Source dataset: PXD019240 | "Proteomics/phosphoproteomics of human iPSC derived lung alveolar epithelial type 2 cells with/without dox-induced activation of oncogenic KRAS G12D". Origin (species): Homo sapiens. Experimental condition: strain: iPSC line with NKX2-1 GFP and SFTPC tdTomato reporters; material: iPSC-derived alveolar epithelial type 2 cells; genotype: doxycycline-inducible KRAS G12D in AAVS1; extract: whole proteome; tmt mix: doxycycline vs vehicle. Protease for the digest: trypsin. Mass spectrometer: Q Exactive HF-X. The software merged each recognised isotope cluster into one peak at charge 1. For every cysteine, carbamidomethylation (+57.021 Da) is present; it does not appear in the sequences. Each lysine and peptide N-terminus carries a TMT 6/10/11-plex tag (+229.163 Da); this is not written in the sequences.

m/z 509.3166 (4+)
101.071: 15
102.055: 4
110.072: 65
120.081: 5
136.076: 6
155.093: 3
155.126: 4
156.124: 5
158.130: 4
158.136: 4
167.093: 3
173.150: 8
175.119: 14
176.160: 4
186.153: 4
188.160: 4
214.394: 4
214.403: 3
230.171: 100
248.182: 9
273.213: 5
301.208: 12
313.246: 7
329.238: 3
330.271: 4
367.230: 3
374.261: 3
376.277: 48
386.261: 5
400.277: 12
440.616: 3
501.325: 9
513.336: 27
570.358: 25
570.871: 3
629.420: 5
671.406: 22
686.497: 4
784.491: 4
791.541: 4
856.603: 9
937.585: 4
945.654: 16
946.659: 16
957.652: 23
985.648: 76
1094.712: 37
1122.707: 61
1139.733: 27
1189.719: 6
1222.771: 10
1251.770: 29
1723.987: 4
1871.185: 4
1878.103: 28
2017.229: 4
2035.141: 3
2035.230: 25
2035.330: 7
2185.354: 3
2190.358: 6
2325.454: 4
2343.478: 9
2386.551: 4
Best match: VKIGEHQLTGHK, 0.99
PTMs: only the fixed ones | Calculated mass: 2033.2354 Da | Error: +0.9 ppm | Share of listed intensity explained: 58% | Backbone bonds with an ion: 10 of 11 | Taxon: Homo sapiens | Residues the ladder does not order: I3-G4
Peak assignments: {"tag ion": 230.171, "b5": 985.648, "imm. H": 110.072, "b6": 1122.707, "y1": 376.277, "a6": 1094.712, "y2": 513.336, "y3": 570.358, "a5": 957.652, "y4": 671.406, "imm. Q": 101.071, "b4": 856.603, "y5": 784.491, "b2": 686.497, "imm. E": 102.055, "b1": 329.238}